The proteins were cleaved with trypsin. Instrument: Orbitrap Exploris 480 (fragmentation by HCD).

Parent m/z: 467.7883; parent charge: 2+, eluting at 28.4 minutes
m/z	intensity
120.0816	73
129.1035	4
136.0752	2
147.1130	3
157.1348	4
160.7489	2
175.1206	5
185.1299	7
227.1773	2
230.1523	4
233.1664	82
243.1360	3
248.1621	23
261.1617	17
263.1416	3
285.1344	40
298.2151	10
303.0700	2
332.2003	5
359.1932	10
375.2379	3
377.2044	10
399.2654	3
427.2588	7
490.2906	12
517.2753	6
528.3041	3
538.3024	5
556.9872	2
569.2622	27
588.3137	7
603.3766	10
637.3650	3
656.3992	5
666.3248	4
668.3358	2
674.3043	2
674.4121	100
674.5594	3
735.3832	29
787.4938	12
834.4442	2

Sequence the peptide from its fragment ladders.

At charge 2+, a precursor m/z of 467.7883 gives a neutral mass of 933.562 Da.

The y series goes from the C-terminus, and its starting value is water plus a proton (19.018):
y1 147.1130: +128.0952 = K
y2 248.1621: +101.0491 = T
y3 377.2044: +129.0423 = E
y4 490.2906: +113.0862 = L/I
y5 603.3766: +113.0860 = L/I
y6 674.4121: +71.0355 = A
y7 787.4938: +113.0817 = L/I
MH+ - last y ion: 147.08 = F

The b-ion series, read from the N-terminus, with a start of 1.007 (one proton):
b2 261.1617: +260.1544 = a gap that fits F + L/I (order open)
b3 332.2003: +71.0386 = A

The matching sequence is FIALLETK, which has a calculated mass of 933.554 Da. The ladders do not distinguish L from I.

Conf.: firm, 99%
Matched peaks: 120.0816: imm(F) | 129.1035: y1-H2O+ | 147.1130: y1+ | 157.1348: internal IA-CO | 185.1299: internal IA | 227.1773: internal LL | 230.1523: y2-H2O+ | 233.1664: a2+ | 243.1360: internal LE | 248.1621: y2+ | 261.1617: b2+ | 298.2151: internal IAL | 332.2003: b3+ | 359.1932: y3-H2O+ | 377.2044: y3+ | 427.2588: internal ALLE | 490.2906: y4+ | 603.3766: y5+ | 656.3992: y6-H2O+ | 674.4121: y6+ | 787.4938: y7+